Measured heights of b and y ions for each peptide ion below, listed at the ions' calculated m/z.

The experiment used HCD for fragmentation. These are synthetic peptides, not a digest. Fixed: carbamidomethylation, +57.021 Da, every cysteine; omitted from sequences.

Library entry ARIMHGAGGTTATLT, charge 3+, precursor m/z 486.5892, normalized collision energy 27
* 120.066:100 y_1
* 233.150:18 y_2
* 305.168:14 b_5++
* 333.679:18 b_6++
* 369.197:14 b_7++
* 426.219:14 b_9++
* 472.270:14 b_4
* 476.743:32 b_10++
* 527.267:55 b_11++
* 562.785:77 b_12++
* 607.330:9 y_6
* 609.329:27 b_5
* 613.309:77 b_13++
* 669.851:14 b_14++

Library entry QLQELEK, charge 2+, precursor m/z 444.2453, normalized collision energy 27
* 147.113:96 y_1
* 242.150:24 b_2
* 276.155:57 y_2
* 323.674:12 y_5++
* 380.216:3 y_6++
* 389.239:58 y_3
* 518.282:83 y_4
* 646.341:100 y_5
* 741.378:6 b_6
* 759.425:24 y_6

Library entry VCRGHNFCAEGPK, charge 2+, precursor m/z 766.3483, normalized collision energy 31
* 147.113:8 y_1
* 244.166:42 y_2
* 301.187:100 y_3
* 362.669:5 b_6++
* 416.207:11 b_3
* 430.230:20 y_4
* 436.203:6 b_7++
* 473.229:7 b_4
* 501.267:16 y_5
* 516.219:18 b_8++
* 551.737:14 b_9++
* 610.288:14 b_5
* 616.258:13 b_10++
* 644.769:19 b_11++
* 661.297:15 y_6
* 693.296:8 b_12++
* 716.814:5 y_12++
* 724.331:11 b_6
* 808.366:10 y_7
* 871.399:9 b_7
* 922.409:11 y_8
* 1031.430:7 b_8
* 1059.468:5 y_9
* 1102.467:16 b_9
* 1116.489:12 y_10
* 1231.510:68 b_10
* 1288.531:38 b_11